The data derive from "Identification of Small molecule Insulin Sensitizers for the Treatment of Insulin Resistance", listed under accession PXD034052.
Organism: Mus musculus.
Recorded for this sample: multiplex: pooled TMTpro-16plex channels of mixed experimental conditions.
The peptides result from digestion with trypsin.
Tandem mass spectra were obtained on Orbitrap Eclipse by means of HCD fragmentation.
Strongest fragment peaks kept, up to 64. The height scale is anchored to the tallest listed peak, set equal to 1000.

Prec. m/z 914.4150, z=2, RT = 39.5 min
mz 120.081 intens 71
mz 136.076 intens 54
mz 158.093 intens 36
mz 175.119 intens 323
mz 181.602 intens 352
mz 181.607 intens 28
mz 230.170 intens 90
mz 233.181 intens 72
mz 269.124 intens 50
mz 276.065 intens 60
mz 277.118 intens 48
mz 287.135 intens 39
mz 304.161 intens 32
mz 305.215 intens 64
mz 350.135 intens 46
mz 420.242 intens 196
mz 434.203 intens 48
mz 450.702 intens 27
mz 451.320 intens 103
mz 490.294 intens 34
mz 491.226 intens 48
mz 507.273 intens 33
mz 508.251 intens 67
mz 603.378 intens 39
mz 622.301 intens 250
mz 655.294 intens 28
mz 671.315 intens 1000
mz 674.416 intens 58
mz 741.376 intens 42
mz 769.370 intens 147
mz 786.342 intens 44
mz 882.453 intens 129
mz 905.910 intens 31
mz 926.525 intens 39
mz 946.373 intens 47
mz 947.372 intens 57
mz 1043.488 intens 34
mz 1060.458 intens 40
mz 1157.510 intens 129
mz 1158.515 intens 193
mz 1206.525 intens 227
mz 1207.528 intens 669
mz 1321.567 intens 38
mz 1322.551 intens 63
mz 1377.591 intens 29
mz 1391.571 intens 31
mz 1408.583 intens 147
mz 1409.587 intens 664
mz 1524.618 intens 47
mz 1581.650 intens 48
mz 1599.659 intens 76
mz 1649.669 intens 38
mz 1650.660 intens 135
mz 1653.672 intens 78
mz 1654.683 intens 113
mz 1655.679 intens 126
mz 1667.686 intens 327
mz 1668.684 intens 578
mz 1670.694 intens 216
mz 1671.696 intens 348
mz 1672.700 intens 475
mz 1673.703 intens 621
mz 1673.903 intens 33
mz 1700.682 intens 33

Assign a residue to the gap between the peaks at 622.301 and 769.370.
The gap equals 147.069 and corresponds to phenylalanine (F), which has a residue mass of 147.068.

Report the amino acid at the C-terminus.
Residue: arginine (R).

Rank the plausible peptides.
[TMTpro]-DSDFLC[Carbamidomethyl]DYGFER, secure

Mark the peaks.
671.315  y5
175.119  y1
622.301  b3
1206.525  y9
420.242  b1
1408.583  y11
769.370  b4
1157.510  b7
882.453  b5
120.081  immonium F
508.251  y4
305.215  intact tag
136.076  immonium Y
491.226  y4-NH3
434.203  y3-NH3
946.373  y7
350.135  internal SDF
786.342  y6
741.376  a4
287.135  y2-NH3
158.093  y1-NH3
507.273  b2
304.161  y2
1377.591  b9

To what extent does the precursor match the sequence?
Expected m/z 914.4126; deviation +2.6 ppm.

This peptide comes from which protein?
VPS10 domain-containing receptor SorCS2 (Sorcs2, Q9EPR5), residues 703 to 714.